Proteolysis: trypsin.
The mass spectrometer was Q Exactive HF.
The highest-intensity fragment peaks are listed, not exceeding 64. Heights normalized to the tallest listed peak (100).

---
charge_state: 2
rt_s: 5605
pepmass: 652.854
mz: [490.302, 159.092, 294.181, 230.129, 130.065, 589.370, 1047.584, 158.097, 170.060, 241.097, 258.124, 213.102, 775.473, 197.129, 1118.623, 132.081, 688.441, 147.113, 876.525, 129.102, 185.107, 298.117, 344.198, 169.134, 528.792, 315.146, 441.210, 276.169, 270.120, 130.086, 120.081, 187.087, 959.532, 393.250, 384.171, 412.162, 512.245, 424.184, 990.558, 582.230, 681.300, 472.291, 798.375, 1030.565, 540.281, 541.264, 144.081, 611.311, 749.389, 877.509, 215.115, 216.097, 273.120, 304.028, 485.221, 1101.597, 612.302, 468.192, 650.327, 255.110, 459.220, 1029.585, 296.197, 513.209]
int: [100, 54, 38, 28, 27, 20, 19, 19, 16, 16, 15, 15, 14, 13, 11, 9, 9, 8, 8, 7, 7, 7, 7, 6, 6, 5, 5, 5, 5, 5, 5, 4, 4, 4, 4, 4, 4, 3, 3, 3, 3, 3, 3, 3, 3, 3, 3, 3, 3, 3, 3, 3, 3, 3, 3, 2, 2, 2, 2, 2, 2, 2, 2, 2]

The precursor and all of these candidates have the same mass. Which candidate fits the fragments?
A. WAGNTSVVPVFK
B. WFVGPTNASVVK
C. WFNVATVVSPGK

Option A.

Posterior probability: 0.99
Fragment assignments: immonium F 120.081 | y1-H2O 129.102 | y1-NH3 130.086 | y1 147.113 | immonium W 159.092 | int VP-CO 169.134 | int VP 197.129 | int NT 216.097 | a2 230.129 | int GNT-H2O 255.110 | b2 258.124 | int GNT 273.120 | y2-H2O 276.169 | y2 294.181 | int VVP 296.197 | b3 315.146 | int PVF 344.198 | y3 393.250 | b4-NH3 412.162 | y4-H2O 472.291 | y4 490.302 | b5-NH3 513.209 | y5 589.370 | y6 688.441 | y7 775.473 | b8-NH3 798.375 | y8 876.525 | y9 990.558 | y10-H2O 1029.585 | y10-NH3 1030.565 | y10 1047.584 | y11-NH3 1101.597 | y11 1118.623